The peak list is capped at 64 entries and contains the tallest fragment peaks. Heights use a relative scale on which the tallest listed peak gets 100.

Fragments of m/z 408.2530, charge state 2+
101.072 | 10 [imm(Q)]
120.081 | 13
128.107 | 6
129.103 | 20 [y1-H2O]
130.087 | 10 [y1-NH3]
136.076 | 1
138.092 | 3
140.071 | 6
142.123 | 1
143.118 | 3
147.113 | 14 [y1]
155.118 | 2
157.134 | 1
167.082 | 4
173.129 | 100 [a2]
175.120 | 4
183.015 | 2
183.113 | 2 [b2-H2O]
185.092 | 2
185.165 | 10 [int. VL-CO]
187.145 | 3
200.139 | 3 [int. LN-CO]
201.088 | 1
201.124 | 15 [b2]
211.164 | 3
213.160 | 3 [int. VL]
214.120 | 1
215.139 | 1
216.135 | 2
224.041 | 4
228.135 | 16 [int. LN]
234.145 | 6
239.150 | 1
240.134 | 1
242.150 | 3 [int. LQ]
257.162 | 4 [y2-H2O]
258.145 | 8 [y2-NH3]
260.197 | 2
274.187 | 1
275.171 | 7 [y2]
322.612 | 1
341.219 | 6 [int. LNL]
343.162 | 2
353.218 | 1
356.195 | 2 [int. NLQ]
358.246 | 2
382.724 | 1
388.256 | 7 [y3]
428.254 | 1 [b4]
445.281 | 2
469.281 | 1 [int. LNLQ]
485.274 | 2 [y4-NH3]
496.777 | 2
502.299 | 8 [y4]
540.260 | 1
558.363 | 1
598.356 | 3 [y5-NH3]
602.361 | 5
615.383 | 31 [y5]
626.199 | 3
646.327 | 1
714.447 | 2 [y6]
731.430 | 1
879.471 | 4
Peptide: TVLNLQK
Certainty: 0.99
Close rivals: n/a
Molecular formula: C36H66N10O11 | Monoisotopic mass: 814.4913 Da | Precursor error: +0.2 ppm | Matched intensity: 73% | Bond coverage: 6 of 6 | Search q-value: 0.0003 | Precursor neutral mass: 814.491 Da | Residues whose order the peaks leave open: none

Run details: Sample from Bacillus subtilis subsp. subtilis str. 168. Sample details: strain: 168. Protease for the digest: trypsin. These spectra were measured on Q Exactive.